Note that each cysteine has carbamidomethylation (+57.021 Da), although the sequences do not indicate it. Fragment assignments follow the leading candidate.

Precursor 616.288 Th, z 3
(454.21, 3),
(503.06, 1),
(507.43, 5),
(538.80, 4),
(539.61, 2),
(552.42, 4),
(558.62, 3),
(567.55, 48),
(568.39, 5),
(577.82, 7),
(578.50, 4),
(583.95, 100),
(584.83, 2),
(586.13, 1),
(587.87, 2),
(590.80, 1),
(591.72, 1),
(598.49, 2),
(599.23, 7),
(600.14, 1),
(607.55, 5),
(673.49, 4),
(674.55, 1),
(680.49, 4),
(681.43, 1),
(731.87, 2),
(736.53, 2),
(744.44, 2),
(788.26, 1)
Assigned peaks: 507.43 (y10++) | 538.80 (b11-H3PO4++) | 552.42 (b10++) | 567.55 (b12-H3PO4++) | 583.95 (precursor-H3PO4+++) | 587.87 (b11++) | 673.49 (y6) | 674.55 (y6 isotope) | 744.44 (y7)
Peptide: LRDPNAS(ph)PGDAGEQAIR [very high, 99%]
Share of listed intensity explained: 75%
Termini: one end was not made by the enzyme
Residues whose order the peaks leave open: L1-S7, P8-D10, G12-R17

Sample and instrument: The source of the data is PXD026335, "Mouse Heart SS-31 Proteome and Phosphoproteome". The sample derives from Mus musculus. The protein sample was treated with trypsin for digestion. Fragmentation was done with CID. Expect fragment mass errors of up to 0.5 m/z.